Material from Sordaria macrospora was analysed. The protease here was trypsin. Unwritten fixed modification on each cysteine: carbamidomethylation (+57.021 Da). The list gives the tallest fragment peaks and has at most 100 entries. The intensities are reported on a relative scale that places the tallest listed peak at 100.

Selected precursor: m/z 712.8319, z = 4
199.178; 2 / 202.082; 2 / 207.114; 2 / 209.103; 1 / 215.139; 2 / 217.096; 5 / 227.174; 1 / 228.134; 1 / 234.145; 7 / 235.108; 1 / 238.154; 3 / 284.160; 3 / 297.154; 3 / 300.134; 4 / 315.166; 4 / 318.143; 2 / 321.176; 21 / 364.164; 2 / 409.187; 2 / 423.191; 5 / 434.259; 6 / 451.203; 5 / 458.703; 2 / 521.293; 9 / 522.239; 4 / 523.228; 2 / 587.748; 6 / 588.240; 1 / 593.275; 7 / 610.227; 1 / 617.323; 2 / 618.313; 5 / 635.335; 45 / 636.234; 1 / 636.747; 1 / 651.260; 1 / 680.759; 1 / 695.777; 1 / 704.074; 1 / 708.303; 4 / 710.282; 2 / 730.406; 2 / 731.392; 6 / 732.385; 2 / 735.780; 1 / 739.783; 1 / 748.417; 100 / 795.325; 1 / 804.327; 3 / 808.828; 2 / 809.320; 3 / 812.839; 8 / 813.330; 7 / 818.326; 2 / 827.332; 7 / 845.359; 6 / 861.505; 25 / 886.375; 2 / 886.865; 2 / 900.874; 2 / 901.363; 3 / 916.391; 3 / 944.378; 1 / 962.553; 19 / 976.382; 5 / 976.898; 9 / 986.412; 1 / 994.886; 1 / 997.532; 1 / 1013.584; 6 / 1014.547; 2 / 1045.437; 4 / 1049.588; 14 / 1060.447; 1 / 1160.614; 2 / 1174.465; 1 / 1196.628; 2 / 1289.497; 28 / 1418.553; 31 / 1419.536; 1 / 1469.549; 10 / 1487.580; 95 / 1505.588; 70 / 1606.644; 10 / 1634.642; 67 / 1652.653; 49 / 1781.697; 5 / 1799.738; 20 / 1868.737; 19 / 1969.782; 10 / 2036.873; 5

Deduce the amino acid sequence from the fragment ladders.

Precursor: m/z 712.8319; charge: 4+; neutral mass: 2847.298 Da.

The y series goes from the C-terminus, and its starting value is water plus a proton (19.018):
y2 234.145: +215.127 = a gap, perhaps K + S
y3 321.176: +87.031 = S
y4 434.259: +113.083 = L/I
y5 521.293: +87.034 = S
y6 635.335: +114.042 = N
y7 748.417: +113.082 = L/I
y8 861.505: +113.088 = L/I
y9 962.553: +101.048 = T
y10 1049.588: +87.035 = S
The whole peptide (MH+) lies 1798.72 above the last y ion, matching an unassigned stretch

Reading the b ions from the N-terminus, with a proton (1.007) as the start:
b 451.203: +450.196 = an unassigned stretch
b 522.239: +71.036 = A
b 593.275: +71.036 = A
b 708.303: +115.028 = a mass that would fit D
b 845.359: +137.056 = H
b 916.391: +71.032 = A
b 1045.437: +129.046 = E
b 1174.465: +129.028 = E
b 1289.497: +115.032 = D
b 1418.553: +129.056 = E
b 1505.588: +87.035 = S
b 1652.653: +147.065 = F
b 1799.738: +147.085 = F

Together the steps give <gap 450.196>AA<gap 115.028>HAEEDESFFSTLLNSLS<gap 215.127>, with each open stretch written as its mass. Any L could be I.

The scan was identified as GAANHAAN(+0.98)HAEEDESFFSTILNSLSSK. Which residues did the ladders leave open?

The gap of 450.196 is GAANH, calculated 450.198.
The gap of 115.028 is N(+0.98), calculated 115.027.
The gap of 215.127 is SK, calculated 215.127.
The whole peptide comes to 2847.295 Da, against 2847.298 measured.

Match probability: 98%
Marked peaks: IL-CO internal = 199.178 | NS internal = 202.082 | SF-CO internal = 207.114 | HA internal = 209.103 | TI internal = 215.139 | b5-H2O++ = 217.096 | IL internal = 227.174 | LN internal = 228.134 | y2 = 234.145 | SF internal = 235.108 | LNS-H2O internal = 297.154 | LNS internal = 315.166 | y3 = 321.176 | b9++ = 423.191 | y4 = 434.259 | b5 = 451.203 | b10++ = 458.703 | y5 = 521.293 | b6 = 522.239 | b11++ = 523.228 | b12++ = 587.748 | b7 = 593.275 | y6-H2O = 617.323 | y6-NH3 = 618.313 | y6 = 635.335 | b13-NH3++ = 636.747 | b8 = 708.303 | y7-H2O = 730.406 | y7-NH3 = 731.392 | y7 = 748.417 | b16-NH3++ = 818.326 | b9 = 845.359 | y8 = 861.505 | b10 = 916.391 | y9 = 962.553 | b11 = 1045.437 | y10 = 1049.588 | b12 = 1174.465 | b13 = 1289.497 | b14 = 1418.553 | b15-H2O = 1487.580 | b15 = 1505.588 | b16-H2O = 1634.642 | b16 = 1652.653 | b17-H2O = 1781.697 | b17 = 1799.738 | b18-H2O = 1868.737 | b19-H2O = 1969.782